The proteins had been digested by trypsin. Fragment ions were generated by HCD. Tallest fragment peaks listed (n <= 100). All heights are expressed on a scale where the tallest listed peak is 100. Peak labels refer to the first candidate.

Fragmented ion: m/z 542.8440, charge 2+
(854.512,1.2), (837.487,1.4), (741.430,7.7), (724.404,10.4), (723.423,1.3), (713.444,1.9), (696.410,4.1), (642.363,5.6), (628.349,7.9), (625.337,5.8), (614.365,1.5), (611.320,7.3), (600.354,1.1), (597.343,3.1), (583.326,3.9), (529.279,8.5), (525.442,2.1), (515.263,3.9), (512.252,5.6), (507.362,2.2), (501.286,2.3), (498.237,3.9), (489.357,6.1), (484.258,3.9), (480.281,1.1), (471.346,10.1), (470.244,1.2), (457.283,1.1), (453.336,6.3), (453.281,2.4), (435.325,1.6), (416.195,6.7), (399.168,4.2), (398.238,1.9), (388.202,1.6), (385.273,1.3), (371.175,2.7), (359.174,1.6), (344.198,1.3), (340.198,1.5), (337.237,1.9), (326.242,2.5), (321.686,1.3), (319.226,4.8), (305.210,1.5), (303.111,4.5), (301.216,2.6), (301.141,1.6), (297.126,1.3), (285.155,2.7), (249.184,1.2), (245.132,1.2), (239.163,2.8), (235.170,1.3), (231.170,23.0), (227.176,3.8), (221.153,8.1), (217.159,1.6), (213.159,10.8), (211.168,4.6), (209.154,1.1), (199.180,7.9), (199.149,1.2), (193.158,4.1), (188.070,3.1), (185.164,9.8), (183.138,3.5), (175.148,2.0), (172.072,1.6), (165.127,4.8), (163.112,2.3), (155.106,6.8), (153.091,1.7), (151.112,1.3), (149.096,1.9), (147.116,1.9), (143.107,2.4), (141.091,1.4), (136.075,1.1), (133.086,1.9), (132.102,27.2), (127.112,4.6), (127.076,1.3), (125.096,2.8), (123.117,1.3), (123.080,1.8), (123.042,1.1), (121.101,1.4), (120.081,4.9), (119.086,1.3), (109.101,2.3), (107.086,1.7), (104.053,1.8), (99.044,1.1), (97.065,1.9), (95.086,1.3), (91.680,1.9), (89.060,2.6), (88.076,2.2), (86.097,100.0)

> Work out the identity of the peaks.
{"132.102": "y1", "231.170": "y2", "227.176": "b2", "398.238": "b4", "529.279": "b5", "642.363": "b6", "741.430": "b7", "854.512": "b8", "213.159": "y2-H2O", "326.242": "y3-H2O", "512.252": "b5-NH3", "625.337": "b6-NH3", "723.423": "b7-H2O", "724.404": "b7-NH3", "837.487": "b8-NH3", "199.180": "a2", "501.286": "a5", "614.365": "a6", "172.072": "int. GN", "245.132": "int. MI", "285.155": "int. LGN", "303.111": "int. GNM", "344.198": "int. MIV", "359.174": "int. NMI", "416.195": "int. LGNM", "457.283": "int. MIVI", "86.097": "imm. L/I", "104.053": "imm. M"}

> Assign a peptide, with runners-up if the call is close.
LLGNMIVIVL (confidence 0.95); else LLGNMLVIVL (confidence 0.05)

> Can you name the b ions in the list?
b2, b4, b5, b6, b7 and b8.